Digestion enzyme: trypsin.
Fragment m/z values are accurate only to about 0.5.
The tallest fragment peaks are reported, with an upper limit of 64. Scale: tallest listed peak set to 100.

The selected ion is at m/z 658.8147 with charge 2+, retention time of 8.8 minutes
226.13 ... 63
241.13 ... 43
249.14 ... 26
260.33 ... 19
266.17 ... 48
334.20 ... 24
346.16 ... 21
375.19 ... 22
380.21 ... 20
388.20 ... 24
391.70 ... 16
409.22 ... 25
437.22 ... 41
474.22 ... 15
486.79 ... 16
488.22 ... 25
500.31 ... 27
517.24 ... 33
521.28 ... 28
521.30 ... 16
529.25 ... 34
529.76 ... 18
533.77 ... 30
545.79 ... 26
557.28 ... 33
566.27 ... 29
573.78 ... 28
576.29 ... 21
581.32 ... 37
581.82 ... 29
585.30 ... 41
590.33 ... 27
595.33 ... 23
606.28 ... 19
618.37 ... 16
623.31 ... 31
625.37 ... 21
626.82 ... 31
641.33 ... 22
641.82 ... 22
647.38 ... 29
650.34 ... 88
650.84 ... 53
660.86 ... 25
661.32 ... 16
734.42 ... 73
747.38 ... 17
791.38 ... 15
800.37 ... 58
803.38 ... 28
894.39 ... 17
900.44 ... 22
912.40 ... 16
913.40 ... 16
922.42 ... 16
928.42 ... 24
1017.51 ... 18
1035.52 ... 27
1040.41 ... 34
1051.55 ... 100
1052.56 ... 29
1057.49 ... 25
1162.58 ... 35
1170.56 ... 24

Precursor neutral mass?
A neutral mass of 1315.615 Da follows from (m/z − 1.00728) × 2.

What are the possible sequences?
HQNGFSEQEIK
Chance of being right: 0.99

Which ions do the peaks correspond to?
1051.55: y9; 800.37: b7; 266.17: b2; 437.22: b4; 529.25: b9(2+); 1040.41: b9-NH3; 517.24: y4; 1052.56: y9 M+1; 566.27: b5-H2O; 500.31: y4-NH3; 590.33: y10(2+); 249.14: b2-NH3; 409.22: a4; 1057.49: b9; 1170.56: b10; 928.42: b8; 900.44: a8; 380.21: b3; 260.33: y2

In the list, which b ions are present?
b2, b3, b4, b7, b8, b9 and b10.